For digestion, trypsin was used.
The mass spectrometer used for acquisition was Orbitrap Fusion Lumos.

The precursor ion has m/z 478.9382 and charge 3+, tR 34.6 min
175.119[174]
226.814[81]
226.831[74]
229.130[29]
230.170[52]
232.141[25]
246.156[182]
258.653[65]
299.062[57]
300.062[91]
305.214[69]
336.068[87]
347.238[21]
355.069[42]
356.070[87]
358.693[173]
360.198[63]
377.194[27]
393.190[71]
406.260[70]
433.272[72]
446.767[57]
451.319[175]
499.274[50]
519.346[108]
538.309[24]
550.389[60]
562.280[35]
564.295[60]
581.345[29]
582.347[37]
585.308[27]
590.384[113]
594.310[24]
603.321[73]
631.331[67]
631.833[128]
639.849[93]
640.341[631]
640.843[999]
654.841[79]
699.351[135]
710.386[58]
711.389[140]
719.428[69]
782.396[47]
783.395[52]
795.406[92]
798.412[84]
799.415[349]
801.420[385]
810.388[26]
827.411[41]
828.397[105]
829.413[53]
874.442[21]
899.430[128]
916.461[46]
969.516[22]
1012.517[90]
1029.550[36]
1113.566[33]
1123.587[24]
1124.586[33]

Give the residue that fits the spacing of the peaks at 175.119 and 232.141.
For a gap of 57.022, the match is glycine (G), with residue mass 57.021.

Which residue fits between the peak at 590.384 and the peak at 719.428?
Difference 129.044, in line with glutamate (E) (residue mass 129.043).

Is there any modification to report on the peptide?
Yes, list a TMTpro tag on the N-terminus.

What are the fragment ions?
175.12 (y1); 232.14 (y2); 360.20 (y3); 258.65 (y4 2+); 358.69 (y6 2+); 916.46 (y8); 1029.55 (y9); 406.26 (b1); 519.35 (b2); 590.38 (b3); 719.43 (b4); 538.31 (b7 2+); 499.27 (y4-NH3); 699.35 (y6-NH3); 827.41 (y7-H2O); 828.40 (y7-NH3); 899.43 (y8-NH3); 1012.52 (y9-NH3); 305.21 (whole tag)

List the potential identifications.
{"[+304.2071]-TLAEAERQGR": "99%"}

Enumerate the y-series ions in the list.
y1, y2, y3, y4, y6, y8 and y9.

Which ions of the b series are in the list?
b1, b2, b3, b4 and b7.

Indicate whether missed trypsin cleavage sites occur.
1, on the C-terminal side of R7.

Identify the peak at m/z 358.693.
You are looking at y6 2+ at m/z 358.693, which corresponds to the last 6 residues (AERQGR), charge 2+.